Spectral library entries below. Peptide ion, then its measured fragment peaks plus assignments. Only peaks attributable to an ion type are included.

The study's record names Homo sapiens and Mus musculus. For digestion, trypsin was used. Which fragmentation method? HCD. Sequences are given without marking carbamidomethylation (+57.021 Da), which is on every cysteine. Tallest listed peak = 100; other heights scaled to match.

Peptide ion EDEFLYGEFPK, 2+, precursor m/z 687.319
[
- pico m/z 102.055, int. 19 = a1
- pico m/z 120.081, int. 100 = immonium F
- pico m/z 129.102, int. 21 = y1-H2O
- pico m/z 130.087, int. 10 = y1-NH3
- pico m/z 136.076, int. 39 = immonium Y
- pico m/z 147.113, int. 27 = y1
- pico m/z 187.072, int. 4 = internal GE
- pico m/z 217.079, int. 9 = a2
- pico m/z 221.093, int. 4 = internal YG
- pico m/z 226.155, int. 9 = y2-H2O
- pico m/z 227.066, int. 28 = b2-H2O
- pico m/z 233.165, int. 19 = internal FL-CO
- pico m/z 244.166, int. 62 = y2
- pico m/z 245.076, int. 25 = b2
- pico m/z 245.127, int. 3 = internal FP
- pico m/z 249.123, int. 4 = internal EF-CO
- pico m/z 261.159, int. 7 = internal FL
- pico m/z 277.119, int. 14 = internal EF
- pico m/z 334.140, int. 4 = internal GEF
- pico m/z 350.135, int. 10 = internal YGE
- pico m/z 356.108, int. 22 = b3-H2O
- pico m/z 374.120, int. 17 = b3
- pico m/z 391.234, int. 18 = y3
- pico m/z 392.144, int. 4 = internal DEF
- pico m/z 503.178, int. 13 = b4-H2O
- pico m/z 521.189, int. 4 = b4
- pico m/z 577.298, int. 27 = y5
- pico m/z 740.363, int. 43 = y6
- pico m/z 853.443, int. 24 = y7
- pico m/z 1000.512, int. 12 = y8
- pico m/z 1129.548, int. 4 = y9
]
P(correct): 99%

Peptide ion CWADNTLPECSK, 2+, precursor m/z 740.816
[
- pico m/z 102.055, int. 5 = immonium E
- pico m/z 129.103, int. 32 = y1-H2O
- pico m/z 130.087, int. 9 = y1-NH3
- pico m/z 133.043, int. 12 = a1
- pico m/z 147.113, int. 23 = y1
- pico m/z 159.092, int. 8 = immonium W
- pico m/z 234.145, int. 9 = y2
- pico m/z 319.123, int. 83 = a2
- pico m/z 340.187, int. 22 = internal LPE
- pico m/z 347.117, int. 29 = b2
- pico m/z 387.130, int. 10 = internal PEC
- pico m/z 394.175, int. 17 = y3
- pico m/z 418.153, int. 14 = b3
- pico m/z 523.216, int. 7 = y4
- pico m/z 533.183, int. 5 = b4
- pico m/z 602.259, int. 6 = y5-H2O
- pico m/z 620.271, int. 100 = y5
- pico m/z 733.352, int. 14 = y6
- pico m/z 834.395, int. 6 = y7
- pico m/z 948.450, int. 7 = y8
- pico m/z 1063.471, int. 15 = y9
- pico m/z 1134.512, int. 23 = y10
]
P(correct): 99%

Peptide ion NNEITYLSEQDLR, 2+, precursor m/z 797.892
[
- pico m/z 101.071, int. 20 = immonium Q
- pico m/z 102.055, int. 13 = immonium E
- pico m/z 136.076, int. 43 = immonium Y
- pico m/z 158.093, int. 7 = y1-NH3
- pico m/z 175.119, int. 42 = y1
- pico m/z 183.113, int. 9 = internal LS-H2O
- pico m/z 187.145, int. 7 = internal IT-CO
- pico m/z 197.129, int. 8 = internal IT-H2O
- pico m/z 201.102, int. 6 = a2
- pico m/z 201.124, int. 8 = internal LS
- pico m/z 212.067, int. 32 = b2-NH3
- pico m/z 215.140, int. 12 = internal IT
- pico m/z 216.097, int. 5 = internal NE-CO
- pico m/z 226.082, int. 5 = internal NE-H2O
- pico m/z 229.094, int. 98 = b2
- pico m/z 229.117, int. 6 = internal DL
- pico m/z 244.093, int. 13 = internal NE
- pico m/z 249.162, int. 15 = internal YL-CO
- pico m/z 265.119, int. 7 = internal TY
- pico m/z 277.155, int. 15 = internal YL
- pico m/z 288.203, int. 53 = y2
- pico m/z 330.141, int. 9 = a3
- pico m/z 341.110, int. 24 = b3-NH3
- pico m/z 357.178, int. 8 = internal NEI
- pico m/z 358.136, int. 83 = b3
- pico m/z 443.226, int. 6 = a4
- pico m/z 454.195, int. 6 = b4-NH3
- pico m/z 471.224, int. 7 = b4
- pico m/z 531.289, int. 12 = y4
- pico m/z 554.258, int. 7 = b5-H2O
- pico m/z 555.241, int. 6 = b5-NH3
- pico m/z 660.328, int. 9 = y5
- pico m/z 747.365, int. 45 = y6
- pico m/z 860.449, int. 42 = y7
- pico m/z 1023.512, int. 37 = y8
- pico m/z 1106.548, int. 6 = y9-H2O
- pico m/z 1124.562, int. 100 = y9
- pico m/z 1237.648, int. 32 = y10
- pico m/z 1366.682, int. 9 = y11
]
P(correct): 99%

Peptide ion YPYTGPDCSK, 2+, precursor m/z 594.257
[
- pico m/z 129.102, int. 38 = y1-H2O
- pico m/z 130.087, int. 16 = y1-NH3
- pico m/z 133.043, int. 5 = immonium C(cam)
- pico m/z 136.076, int. 100 = immonium Y
- pico m/z 147.113, int. 38 = y1
- pico m/z 159.077, int. 5 = internal TG
- pico m/z 233.129, int. 59 = a2
- pico m/z 237.123, int. 4 = internal YT-CO
- pico m/z 243.108, int. 4 = b2-H2O
- pico m/z 261.124, int. 32 = b2
- pico m/z 265.118, int. 8 = internal YT
- pico m/z 362.170, int. 9 = internal PYT
- pico m/z 394.176, int. 10 = y3
- pico m/z 503.719, int. 13 = y9-H2O++
- pico m/z 512.723, int. 24 = y9++
- pico m/z 606.250, int. 16 = y5
- pico m/z 663.275, int. 31 = y6
- pico m/z 764.325, int. 49 = y7
- pico m/z 909.379, int. 7 = y8-H2O
- pico m/z 927.384, int. 38 = y8
- pico m/z 1024.440, int. 10 = y9
]
P(correct): 99%